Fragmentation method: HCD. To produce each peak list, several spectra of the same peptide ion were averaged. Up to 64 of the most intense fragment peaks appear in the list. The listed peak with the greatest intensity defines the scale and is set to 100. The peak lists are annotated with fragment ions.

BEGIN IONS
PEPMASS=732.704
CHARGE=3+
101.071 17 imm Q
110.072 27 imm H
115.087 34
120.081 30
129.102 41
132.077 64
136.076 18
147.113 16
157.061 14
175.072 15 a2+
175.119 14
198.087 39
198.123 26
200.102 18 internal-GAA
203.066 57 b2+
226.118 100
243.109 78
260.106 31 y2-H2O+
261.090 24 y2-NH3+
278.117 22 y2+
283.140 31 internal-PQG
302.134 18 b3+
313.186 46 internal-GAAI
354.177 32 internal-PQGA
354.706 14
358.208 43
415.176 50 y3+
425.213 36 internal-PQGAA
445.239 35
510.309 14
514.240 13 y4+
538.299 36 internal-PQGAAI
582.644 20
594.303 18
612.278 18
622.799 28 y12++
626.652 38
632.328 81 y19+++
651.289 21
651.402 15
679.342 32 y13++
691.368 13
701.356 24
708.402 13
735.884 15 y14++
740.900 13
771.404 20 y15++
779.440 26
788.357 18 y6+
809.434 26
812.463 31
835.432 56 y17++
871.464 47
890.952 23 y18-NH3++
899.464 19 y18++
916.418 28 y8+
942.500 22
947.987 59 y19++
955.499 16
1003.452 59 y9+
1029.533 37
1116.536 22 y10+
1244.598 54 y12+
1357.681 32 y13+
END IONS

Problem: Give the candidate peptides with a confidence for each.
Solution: SDVPQGAAILGAISGAHHVHQM
ID confidence: 0.99
Competing matches: none